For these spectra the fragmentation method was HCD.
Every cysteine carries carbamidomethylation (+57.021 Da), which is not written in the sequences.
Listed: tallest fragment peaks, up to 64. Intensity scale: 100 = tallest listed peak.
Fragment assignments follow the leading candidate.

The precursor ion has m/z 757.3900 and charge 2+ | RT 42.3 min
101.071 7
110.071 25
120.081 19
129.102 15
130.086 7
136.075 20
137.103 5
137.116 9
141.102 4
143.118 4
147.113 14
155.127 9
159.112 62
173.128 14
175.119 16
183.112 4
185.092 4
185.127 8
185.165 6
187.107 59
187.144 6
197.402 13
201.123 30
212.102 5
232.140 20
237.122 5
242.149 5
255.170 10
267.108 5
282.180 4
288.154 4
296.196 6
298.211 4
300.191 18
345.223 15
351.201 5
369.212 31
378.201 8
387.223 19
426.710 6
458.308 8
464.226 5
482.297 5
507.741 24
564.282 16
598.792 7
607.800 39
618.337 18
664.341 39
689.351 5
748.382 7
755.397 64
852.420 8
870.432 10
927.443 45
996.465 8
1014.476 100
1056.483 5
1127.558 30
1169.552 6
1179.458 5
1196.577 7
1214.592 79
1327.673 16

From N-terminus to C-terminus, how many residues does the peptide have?
Peptide length = 14 residues.

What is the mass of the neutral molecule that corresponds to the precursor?
Mass (neutral) 1512.765 Da, computed as (m/z − 1.00728) × 2.

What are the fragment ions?
y9 (1014.476) | y11 (1214.592) | y6 (755.397) | a2 (159.112) | b2 (187.107) | y8 (927.443) | y12++ (664.341) | y11++ (607.800) | b4-H2O (369.212) | y10 (1127.558) | internal-IS (201.123) | imm(H) (110.071) | y9++ (507.741) | y2 (232.140) | b4 (387.223) | y5 (618.337) | b3 (300.191) | y1 (175.119) | y10++ (564.282) | y12 (1327.673) | y3 (345.223) | internal-IS-CO (173.128) | y7-H2O (852.420) | y9-H2O (996.465) | y4 (458.308) | y11-H2O (1196.577) | y11-H2O++ (598.792) | precursor-H2O++ (748.382) | y7-H2O++ (426.710) | b11 (1169.552) | b10 (1056.483) | b5-H2O (482.297) | y8++ (464.226) | internal-IS-H2O (183.112) | b3-H2O (282.180) | internal-SLS (288.154)

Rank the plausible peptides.
SVISLSGDHCIIGR (99%)

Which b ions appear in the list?
b2, b3, b4, b10 and b11.

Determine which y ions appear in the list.
y1, y2, y3, y4, y5, y6, y8, y9, y10, y11 and y12.

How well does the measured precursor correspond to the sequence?
The calculated m/z equals 757.3932; accordingly, the error equals -4.2 ppm.

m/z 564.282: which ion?
The peak at m/z 564.282 is y10++: the last 10 residues (LSGDHCIIGR), charge 2+.